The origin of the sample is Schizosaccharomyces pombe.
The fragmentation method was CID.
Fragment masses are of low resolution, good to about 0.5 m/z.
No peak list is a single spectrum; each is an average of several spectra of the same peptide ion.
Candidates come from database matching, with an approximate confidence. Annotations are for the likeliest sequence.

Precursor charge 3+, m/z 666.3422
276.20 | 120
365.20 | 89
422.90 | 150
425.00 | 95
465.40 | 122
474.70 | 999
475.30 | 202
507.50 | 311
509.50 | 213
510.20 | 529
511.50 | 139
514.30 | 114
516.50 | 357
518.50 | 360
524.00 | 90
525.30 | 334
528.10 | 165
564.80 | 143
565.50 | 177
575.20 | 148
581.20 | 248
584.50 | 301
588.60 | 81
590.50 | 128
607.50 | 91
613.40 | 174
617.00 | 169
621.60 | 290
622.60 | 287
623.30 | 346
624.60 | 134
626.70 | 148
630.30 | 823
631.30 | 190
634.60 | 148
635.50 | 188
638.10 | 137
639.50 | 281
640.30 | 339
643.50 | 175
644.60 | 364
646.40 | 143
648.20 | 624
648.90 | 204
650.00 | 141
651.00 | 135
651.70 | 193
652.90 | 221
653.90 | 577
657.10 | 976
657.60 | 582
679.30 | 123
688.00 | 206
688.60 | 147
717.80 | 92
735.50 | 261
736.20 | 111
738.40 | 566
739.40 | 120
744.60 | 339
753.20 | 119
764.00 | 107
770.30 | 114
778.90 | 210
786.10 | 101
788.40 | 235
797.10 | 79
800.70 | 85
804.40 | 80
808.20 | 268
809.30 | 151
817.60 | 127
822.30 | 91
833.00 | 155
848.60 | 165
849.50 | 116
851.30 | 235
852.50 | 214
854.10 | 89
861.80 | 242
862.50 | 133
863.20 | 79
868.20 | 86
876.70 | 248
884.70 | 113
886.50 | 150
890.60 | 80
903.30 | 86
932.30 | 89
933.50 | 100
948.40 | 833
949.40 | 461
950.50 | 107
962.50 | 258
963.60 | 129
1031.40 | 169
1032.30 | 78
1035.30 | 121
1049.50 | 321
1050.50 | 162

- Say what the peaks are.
  276.20 is y2, 510.20 is y4, 623.30 is y5, 738.40 is y6, 851.30 is y7, 948.40 is y8, 474.70 is y8^2, 518.50 is y9^2, 575.20 is y10^2, 365.20 is b3, 648.20 is b6, 962.50 is b9, 1049.50 is b10, 525.30 is b10^2, 630.30 is b12^2, 688.00 is b13^2, 744.60 is b14^2, 739.40 is y6 isotope, 963.60 is b9 isotope, 1050.50 is b10 isotope

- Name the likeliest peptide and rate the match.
  VQHPSVSLNSPLDLSM[Oxidation]TR
Confidence in the match: secure

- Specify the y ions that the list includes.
  y2, y4, y5, y6, y7, y8, y9 and y10.

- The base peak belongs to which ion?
  Identity of m/z 474.70: y8^2 - the last 8 residues (PLDLSMTR), charge 2+.